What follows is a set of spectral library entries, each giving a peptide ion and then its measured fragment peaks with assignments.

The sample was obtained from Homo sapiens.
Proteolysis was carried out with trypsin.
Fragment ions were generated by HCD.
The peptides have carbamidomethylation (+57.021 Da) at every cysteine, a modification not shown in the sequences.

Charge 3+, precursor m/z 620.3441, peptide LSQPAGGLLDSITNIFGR
[101.072,0.21] immonium Q
[120.081,0.26] immonium F
[129.102,0.07]
[133.086,0.15]
[136.076,0.13]
[137.117,0.09]
[169.098,0.06] internal-PA
[173.128,0.28] a(2)
[175.119,0.08] y(1)
[177.112,0.08]
[183.113,0.07] b(2)-H2O
[183.150,0.10]
[185.093,0.06]
[185.127,0.09]
[185.165,0.07]
[199.181,0.10]
[201.123,0.18] b(2)
[215.139,0.06] internal-IT
[216.098,0.13] internal-SQ
[228.135,0.07] internal-NI
[229.119,0.08] internal-LD
[232.112,0.09]
[232.140,0.14] y(2)
[282.181,0.07]
[298.141,0.06]
[311.171,0.15] b(3)-H2O
[329.182,0.15] b(3)
[373.187,0.09]
[379.208,0.35] y(3)
[396.224,0.12] internal-PAGGL
[492.290,0.15] y(4)
[501.248,0.06]
[509.309,0.08] internal-PAGGLL
[606.335,0.33] y(5)
[611.317,0.08] b(7)
[613.306,0.06]
[614.330,0.13] prec-H2O+++
[624.337,0.11]
[657.359,0.21]
[676.320,0.07]
[684.337,0.08]
[690.364,0.06]
[702.342,0.12]
[706.393,0.09] b(8)-H2O
[707.383,1.00] y(6)
[711.374,0.06]
[717.363,0.10]
[724.398,0.16] b(8)
[730.386,0.07]
[757.408,0.07] y(15)-NH3++
[758.404,0.11]
[765.915,0.09] y(15)++
[766.422,0.11] y(15)++ isotope
[819.387,0.07]
[820.471,0.14] y(7)
[871.489,0.12]
[907.499,0.19] y(8)
[912.480,0.11]
[956.498,0.07]
[1021.524,0.12] b(11)-H2O
[1022.527,0.36] y(9)
[1039.542,0.08] b(11)
[1135.604,0.07] y(10)
[1136.628,0.06]
How sure: secure, 99%

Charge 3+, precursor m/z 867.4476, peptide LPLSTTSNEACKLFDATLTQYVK
[120.081,0.12] immonium F
[129.102,0.55] y(1)-H2O
[136.076,0.16] immonium Y
[147.113,0.21] y(1)
[183.149,0.81] a(2)
[187.144,0.40] internal-TL-CO
[211.144,1.00] b(2)
[215.139,0.29] internal-TL
[246.181,0.15] y(2)
[289.133,0.15] internal-CK
[298.176,0.31] internal-PLS
[316.186,0.12] internal-TLT
[324.228,0.24] b(3)
[409.244,0.18] y(3)
[411.259,0.24] b(4)
[515.155,0.10]
[537.305,0.12] y(4)
[638.349,0.30] y(5)
[694.365,0.11]
[699.362,0.10] b(13)-H2O++
[708.363,0.23] b(13)++
[713.901,0.10] y(12)++
[751.438,0.17] y(6)
[781.893,0.10] b(14)++
[782.881,0.13]
[817.751,0.10]
[823.746,0.09]
[829.757,0.48] y(22)+++
[831.437,0.11]
[839.404,0.14] b(15)++
[846.473,0.11]
[852.484,0.28] y(7)
[855.437,0.11]
[861.098,0.16]
[861.435,0.42] prec-H2O+++
[869.433,0.23]
[904.496,0.09]
[904.990,0.11]
[923.519,0.48] y(8)
[931.525,0.11]
[943.471,0.13] b(9)
[951.465,0.11]
[960.582,0.11]
[978.023,0.16]
[978.525,0.23]
[982.044,0.15]
[982.530,0.11]
[994.492,0.23] y(17)++
[1014.512,0.17] b(10)
[1017.628,0.18]
[1038.548,0.66] y(9)
[1045.020,0.32] y(18)++
[1088.610,0.10]
[1089.094,0.27]
[1095.542,0.37] y(19)++
[1139.058,0.94] y(20)++
[1145.657,0.10]
[1146.137,0.10]
[1174.538,0.16] b(11)
[1185.615,0.77] y(10)
[1195.606,0.59] y(21)++
[1197.094,0.29]
[1244.130,0.16] y(22)++
[1298.695,0.32] y(11)
How sure: secure, 99%